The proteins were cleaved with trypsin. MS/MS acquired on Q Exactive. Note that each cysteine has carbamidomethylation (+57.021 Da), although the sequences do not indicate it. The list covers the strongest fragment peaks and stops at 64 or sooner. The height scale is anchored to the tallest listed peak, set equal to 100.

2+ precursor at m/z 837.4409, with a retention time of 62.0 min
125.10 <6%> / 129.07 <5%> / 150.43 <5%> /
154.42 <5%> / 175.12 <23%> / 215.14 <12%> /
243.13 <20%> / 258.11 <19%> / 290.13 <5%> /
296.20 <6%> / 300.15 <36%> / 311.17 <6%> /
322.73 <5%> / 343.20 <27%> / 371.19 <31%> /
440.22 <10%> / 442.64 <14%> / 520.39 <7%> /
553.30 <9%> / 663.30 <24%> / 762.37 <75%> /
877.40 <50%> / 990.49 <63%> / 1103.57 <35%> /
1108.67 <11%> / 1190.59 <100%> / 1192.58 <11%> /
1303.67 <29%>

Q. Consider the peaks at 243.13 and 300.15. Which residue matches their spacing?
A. The match is glycine (G): gap 57.02, residue mass 57.02.

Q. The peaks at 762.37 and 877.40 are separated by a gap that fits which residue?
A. A gap of 115.03 fits aspartate (D), residue mass 115.03.

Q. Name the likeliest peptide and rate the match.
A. IEGALSILDVSGSAGER - confident

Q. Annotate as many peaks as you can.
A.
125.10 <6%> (unassigned) / 129.07 <5%> (int GA) / 150.43 <5%> (unassigned) /
154.42 <5%> (unassigned) / 175.12 <23%> (y1) / 215.14 <12%> (a2) /
243.13 <20%> (b2) / 258.11 <19%> (int EGA) / 290.13 <5%> (unassigned) /
296.20 <6%> (unassigned) / 300.15 <36%> (b3) / 311.17 <6%> (unassigned) /
322.73 <5%> (unassigned) / 343.20 <27%> (a4) / 371.19 <31%> (b4) /
440.22 <10%> (unassigned) / 442.64 <14%> (unassigned) / 520.39 <7%> (unassigned) /
553.30 <9%> (b6-H2O) / 663.30 <24%> (y7) / 762.37 <75%> (y8) /
877.40 <50%> (y9) / 990.49 <63%> (y10) / 1103.57 <35%> (y11) /
1108.67 <11%> (unassigned) / 1190.59 <100%> (y12) / 1192.58 <11%> (unassigned) /
1303.67 <29%> (y13)

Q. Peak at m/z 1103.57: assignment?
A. That's y11 at m/z 1103.57, in other words the last 11 residues (ILDVSGSAGER), charge 1+.

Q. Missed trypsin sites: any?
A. Missed cleavages: none.

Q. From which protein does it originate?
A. Uncharacterized protein (HMPREF9195_00178, A0AA87TG26, Treponema medium), residues 154 to 170.